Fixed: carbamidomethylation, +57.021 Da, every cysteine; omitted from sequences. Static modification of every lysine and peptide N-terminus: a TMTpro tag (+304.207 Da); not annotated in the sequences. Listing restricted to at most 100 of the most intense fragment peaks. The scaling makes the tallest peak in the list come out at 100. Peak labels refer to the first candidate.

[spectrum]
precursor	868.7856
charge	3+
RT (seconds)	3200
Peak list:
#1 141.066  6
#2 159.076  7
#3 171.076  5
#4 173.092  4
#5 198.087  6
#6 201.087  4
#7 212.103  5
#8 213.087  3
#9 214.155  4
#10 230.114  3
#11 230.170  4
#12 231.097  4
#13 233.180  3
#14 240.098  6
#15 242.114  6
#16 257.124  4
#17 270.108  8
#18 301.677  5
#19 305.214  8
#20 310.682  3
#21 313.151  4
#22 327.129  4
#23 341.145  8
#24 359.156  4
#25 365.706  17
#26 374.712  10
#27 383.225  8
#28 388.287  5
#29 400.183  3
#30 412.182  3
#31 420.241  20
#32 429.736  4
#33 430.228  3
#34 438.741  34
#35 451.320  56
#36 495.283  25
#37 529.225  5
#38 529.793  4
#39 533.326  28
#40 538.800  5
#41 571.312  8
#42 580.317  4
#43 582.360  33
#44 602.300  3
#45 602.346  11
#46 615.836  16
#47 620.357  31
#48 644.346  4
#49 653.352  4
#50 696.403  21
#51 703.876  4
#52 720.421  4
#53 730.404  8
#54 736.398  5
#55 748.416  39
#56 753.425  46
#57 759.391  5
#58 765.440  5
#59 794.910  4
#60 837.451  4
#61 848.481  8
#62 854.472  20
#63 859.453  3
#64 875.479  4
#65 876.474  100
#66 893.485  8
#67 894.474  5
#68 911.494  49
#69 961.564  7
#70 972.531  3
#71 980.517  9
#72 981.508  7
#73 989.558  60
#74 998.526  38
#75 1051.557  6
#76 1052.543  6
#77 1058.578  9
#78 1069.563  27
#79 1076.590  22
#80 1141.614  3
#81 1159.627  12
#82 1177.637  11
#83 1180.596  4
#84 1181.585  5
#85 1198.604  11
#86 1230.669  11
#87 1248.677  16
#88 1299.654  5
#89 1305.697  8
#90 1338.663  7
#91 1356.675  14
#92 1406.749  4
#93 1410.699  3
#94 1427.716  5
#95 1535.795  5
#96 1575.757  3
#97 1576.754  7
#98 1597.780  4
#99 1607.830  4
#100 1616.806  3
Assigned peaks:
y(1) +K: 451.320
y(2) +M: 582.360
y(3) +N: 696.403
y(4) +G: 753.425
y(5) +T: 854.472
y(6) +G: 911.494
y(7) +S: 998.526
y(8) +A: 1069.563
y(9) +E: 1198.604
y(10) +T: 1299.654
y(11) +G: 1356.675
y(12) +A: 1427.716
b(1) +D: 420.241
b(2) +L: 533.326
b(3) +S: 620.357
b(4) +Q: 748.416
b(5) +Q: 876.474
b(6) +I: 989.558
b(7) +S: 1076.590
b(8) +T: 1177.637
b(9) +A: 1248.677
b(10) +G: 1305.697
b(11) +T: 1406.749
b(12) +E: 1535.795
y(4)-NH3: 736.398
y(5)-NH3: 837.451
y(6)-H2O: 893.485
y(6)-NH3: 894.474
y(7)-H2O: 980.517
y(7)-NH3: 981.508
y(8)-H2O: 1051.557
y(8)-NH3: 1052.543
y(9)-H2O: 1180.596
y(9)-NH3: 1181.585
y(11)-H2O: 1338.663
y(14)-H2O: 1597.780
b(3)-H2O: 602.346
b(4)-H2O: 730.404
b(5)-NH3: 859.453
b(6)-NH3: 972.531
b(7)-H2O: 1058.578
b(8)-H2O: 1159.627
b(9)-H2O: 1230.669
a(4): 720.421
a(5): 848.481
a(6): 961.564
int. GT-H2O: 141.066
int. GT: 159.076
int. TA: 173.092
int. EA: 201.087
int. TAG-H2O: 212.103
int. TE-H2O: 213.087
int. TAG: 230.114
int. TE: 231.097
int. QQ: 257.124
int. AGTE: 359.156
int. QIST: 430.228
intact tag: 305.214
Match: DLSQQISTAGTEASGTGNMK (99%)
Modified residues: only the fixed ones
Precursor error: -0.3 ppm
Share of listed intensity explained: 76%
Bonds covered: 19 of 19
Protein: Glycogen phosphorylase, brain form (Pygb, Q8CI94)
Residues: 662-681
Cleavage: one end was not made by the enzyme
Stretches of unproven order: none

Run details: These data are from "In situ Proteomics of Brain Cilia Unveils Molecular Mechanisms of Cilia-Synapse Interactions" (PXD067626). The biological material was derived from Mus musculus. Recorded for this sample: extract: streptavidin-enriched biotinylated proteins; fraction: fraction 5. Digestion protease: trypsin. Fragmentation used: HCD.